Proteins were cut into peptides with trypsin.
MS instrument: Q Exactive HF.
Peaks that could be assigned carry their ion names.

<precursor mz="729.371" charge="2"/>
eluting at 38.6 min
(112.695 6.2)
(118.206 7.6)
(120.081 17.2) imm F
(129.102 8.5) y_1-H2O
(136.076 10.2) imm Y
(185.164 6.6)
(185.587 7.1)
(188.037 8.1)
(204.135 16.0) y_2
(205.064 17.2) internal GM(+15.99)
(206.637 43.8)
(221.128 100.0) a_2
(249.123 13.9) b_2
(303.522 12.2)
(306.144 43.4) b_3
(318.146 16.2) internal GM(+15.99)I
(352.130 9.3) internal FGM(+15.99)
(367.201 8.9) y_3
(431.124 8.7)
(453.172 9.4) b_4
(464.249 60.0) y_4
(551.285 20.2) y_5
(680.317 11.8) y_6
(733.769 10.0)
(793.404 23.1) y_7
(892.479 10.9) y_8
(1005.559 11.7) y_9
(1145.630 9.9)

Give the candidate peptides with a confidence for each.
  TFGM(+15.99)IVLESPYGK - 99%

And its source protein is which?
Signal recognition particle 19 kDa protein (srp19, Q8TZT9), residues 69 to 81.

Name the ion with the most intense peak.
mz=221.128; ion=a_2; description=the first 2 residues (TF), charge 1+, minus CO